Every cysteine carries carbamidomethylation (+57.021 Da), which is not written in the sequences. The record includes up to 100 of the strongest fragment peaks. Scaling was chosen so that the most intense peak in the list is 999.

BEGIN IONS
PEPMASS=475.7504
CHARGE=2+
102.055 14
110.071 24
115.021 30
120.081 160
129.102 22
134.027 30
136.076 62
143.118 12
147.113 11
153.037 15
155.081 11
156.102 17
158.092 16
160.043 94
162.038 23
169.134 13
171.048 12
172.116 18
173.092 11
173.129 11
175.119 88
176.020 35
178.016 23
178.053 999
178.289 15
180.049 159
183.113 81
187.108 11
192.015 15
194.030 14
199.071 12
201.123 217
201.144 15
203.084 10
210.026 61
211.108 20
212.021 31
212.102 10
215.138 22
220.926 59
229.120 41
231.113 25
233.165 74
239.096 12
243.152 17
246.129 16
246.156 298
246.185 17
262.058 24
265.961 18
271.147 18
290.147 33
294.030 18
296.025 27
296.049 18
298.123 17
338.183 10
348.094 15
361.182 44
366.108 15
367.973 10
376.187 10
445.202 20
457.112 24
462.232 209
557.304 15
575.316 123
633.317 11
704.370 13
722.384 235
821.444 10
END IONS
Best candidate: EVFITDAR (confidence 99%)
Molecular formula: C42H67N11O14; Backbone bonds with an ion: 6 of 7; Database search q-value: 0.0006; Precursor neutral mass: 949.486 Da; Peptide ends: one end was not made by the enzyme
Fragment annotation:
y1	175.12
y2	246.16
y3	361.18
y4	462.23
y5	575.32
y6	722.38
b2	229.12
b3	376.19
y1-NH3	158.09
y4-NH3	445.20
y5-H2O	557.30
y6-H2O	704.37
b2-H2O	211.11
a1	102.06
a2	201.12
Imm-F	120.08

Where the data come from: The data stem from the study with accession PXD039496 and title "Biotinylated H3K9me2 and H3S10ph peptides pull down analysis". Sample from Mus musculus. Sample conditions: strain: EGFP-SSC cell line; material: spermatogonial stem cell lysate; treatment: H3S10ph peptide bait; time: 48 h differentiation co-culture; extract: biotin-streptavidin peptide pull-down, on-bead digest. The peptides result from digestion with trypsin. Which instrument? Orbitrap Fusion Lumos. The software merged each recognised isotope cluster into one peak at charge 1.